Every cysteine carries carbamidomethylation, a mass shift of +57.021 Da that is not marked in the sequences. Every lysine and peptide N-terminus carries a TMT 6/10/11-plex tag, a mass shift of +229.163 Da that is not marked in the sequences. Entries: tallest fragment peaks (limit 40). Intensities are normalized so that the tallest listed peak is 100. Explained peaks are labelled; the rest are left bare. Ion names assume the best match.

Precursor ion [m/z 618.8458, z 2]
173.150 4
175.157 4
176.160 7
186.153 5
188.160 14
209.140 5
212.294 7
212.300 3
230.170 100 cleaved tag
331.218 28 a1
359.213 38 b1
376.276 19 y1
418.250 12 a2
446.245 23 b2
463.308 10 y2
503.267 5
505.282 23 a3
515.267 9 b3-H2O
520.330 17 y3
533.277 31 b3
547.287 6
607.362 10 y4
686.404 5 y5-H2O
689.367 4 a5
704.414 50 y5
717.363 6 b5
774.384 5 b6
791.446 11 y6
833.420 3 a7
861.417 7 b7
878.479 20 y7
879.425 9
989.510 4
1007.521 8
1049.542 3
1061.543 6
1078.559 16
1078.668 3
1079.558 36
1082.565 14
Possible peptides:
  ESSPSGSK (0.99)
Molecular formula: C46[13C]8H91N11[15N]2O19
Bonds covered: 7 of 7
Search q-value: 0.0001
Protein's organism: Mus musculus
Order not shown by the fragments: none

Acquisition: The origin of the sample is Mus musculus. Sample details: material: liver. The protein sample was treated with trypsin for digestion. MS/MS acquired on Q Exactive HF.